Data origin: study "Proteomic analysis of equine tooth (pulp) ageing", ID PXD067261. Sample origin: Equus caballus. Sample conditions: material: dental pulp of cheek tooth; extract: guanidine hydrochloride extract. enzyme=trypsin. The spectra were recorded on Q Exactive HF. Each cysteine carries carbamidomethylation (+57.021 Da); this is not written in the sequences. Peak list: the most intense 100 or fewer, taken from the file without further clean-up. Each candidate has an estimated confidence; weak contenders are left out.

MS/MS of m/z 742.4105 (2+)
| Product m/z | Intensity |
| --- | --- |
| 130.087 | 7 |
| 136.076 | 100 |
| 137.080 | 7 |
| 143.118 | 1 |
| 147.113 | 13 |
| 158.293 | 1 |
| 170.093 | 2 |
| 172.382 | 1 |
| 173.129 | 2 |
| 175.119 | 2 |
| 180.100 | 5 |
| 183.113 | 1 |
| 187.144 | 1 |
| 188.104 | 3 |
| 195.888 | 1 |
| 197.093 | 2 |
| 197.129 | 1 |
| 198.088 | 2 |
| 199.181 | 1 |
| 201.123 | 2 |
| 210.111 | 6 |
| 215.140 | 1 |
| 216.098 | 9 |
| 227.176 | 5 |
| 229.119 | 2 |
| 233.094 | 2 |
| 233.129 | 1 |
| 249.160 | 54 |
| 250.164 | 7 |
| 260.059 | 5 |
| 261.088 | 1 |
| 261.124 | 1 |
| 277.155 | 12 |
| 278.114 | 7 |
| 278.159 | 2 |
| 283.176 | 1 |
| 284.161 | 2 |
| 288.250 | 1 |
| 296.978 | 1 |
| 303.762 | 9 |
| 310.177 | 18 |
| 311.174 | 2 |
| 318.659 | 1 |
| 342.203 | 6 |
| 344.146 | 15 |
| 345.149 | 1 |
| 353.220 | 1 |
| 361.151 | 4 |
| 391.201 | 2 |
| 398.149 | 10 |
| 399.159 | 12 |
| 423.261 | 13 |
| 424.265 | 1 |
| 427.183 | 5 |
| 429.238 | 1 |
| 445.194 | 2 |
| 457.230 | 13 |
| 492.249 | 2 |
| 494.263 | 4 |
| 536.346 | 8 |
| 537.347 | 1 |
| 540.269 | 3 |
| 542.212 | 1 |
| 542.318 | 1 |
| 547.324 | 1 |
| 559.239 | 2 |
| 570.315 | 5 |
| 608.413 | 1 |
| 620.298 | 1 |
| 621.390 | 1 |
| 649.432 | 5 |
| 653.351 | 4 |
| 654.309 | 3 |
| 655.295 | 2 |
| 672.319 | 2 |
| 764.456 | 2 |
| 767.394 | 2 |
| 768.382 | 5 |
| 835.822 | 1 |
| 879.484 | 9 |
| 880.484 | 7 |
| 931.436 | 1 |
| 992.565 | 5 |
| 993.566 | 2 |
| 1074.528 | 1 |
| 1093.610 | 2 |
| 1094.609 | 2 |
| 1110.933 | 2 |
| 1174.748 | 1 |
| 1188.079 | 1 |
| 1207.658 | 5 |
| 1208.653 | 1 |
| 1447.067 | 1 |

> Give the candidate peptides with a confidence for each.
LYNTLDDLLLYK
Probability: 99%
Alternative assignments: none found

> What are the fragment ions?
136.076 Imm-Y; 249.160 a2; 310.177 y2; 344.146 LDD internal; 457.230 LDDL internal; 147.113 y1; 423.261 y3; 277.155 b2; 216.098 NT internal; 879.484 y7; 536.346 y4; 137.080 Imm-Y+i; 880.484 y7+i; 250.164 a2+i; 130.087 y1-NH3; 278.114 YN internal; 342.203 DLL internal; 649.432 y5; 1207.658 y10; 227.176 LL internal; 992.565 y8; 188.104 NT-CO internal; 764.456 y6; 229.119 LD internal; 1093.610 y9; 201.123 LD-CO internal; 198.088 NT-H2O internal; 492.249 b4; 993.566 y8+i; 445.194 TLDD internal; 391.201 b3; 1094.609 y9+i; 278.159 b2+i; 1208.653 y10+i; 345.149 LDD internal+i; 187.144 TL-CO internal; 197.129 TL-H2O internal; 537.347 y4+i; 199.181 LL-CO internal; 215.140 TL internal; 931.436 b8-NH3; 424.265 y3+i

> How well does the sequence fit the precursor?
The computed m/z is 742.4058; the error is therefore +6.4 ppm.

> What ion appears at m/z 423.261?
The m/z 423.261 peak is y3, meaning the last 3 residues (LYK), charge 1+.

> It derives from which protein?
Olfactomedin 4 (OLFM4, F7DPZ6), residues 294 to 305.